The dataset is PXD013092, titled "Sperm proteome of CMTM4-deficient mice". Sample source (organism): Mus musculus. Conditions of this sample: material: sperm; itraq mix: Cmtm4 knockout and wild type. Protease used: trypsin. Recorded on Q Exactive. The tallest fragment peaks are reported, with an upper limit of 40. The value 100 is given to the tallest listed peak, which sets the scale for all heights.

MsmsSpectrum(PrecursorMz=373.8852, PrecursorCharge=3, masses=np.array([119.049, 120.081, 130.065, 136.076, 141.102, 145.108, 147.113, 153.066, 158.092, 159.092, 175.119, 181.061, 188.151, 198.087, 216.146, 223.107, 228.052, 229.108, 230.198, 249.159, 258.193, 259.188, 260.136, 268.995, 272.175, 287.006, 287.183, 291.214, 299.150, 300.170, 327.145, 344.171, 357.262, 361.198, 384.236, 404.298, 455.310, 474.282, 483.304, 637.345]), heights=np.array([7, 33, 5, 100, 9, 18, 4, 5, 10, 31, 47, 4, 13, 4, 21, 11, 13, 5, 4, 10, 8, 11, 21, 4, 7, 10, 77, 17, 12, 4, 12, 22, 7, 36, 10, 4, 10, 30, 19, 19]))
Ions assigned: 136.08 is immonium Y | 287.18 is b2+ | 175.12 is y1+ | 361.20 is y2+ | 159.09 is immonium W | 474.28 is y3+ | 344.17 is y2-NH3+ | 216.15 is b1+ | 483.30 is b4+ | 637.35 is y4+ | 145.11 is intact tag | 188.15 is a1+ | 259.19 is a2+ | 455.31 is a4+ | 158.09 is y1-NH3+ | 384.24 is b3+ | 272.18 is int. LW-CO | 300.17 is int. LW
Putative peptide: (itraq4)-AAPVYLWR [99%]
Theoretical neutral mass: 1118.6358 Da | Matched intensity: 70% | Observed mass: 1118.634 Da | Order taken from the database: none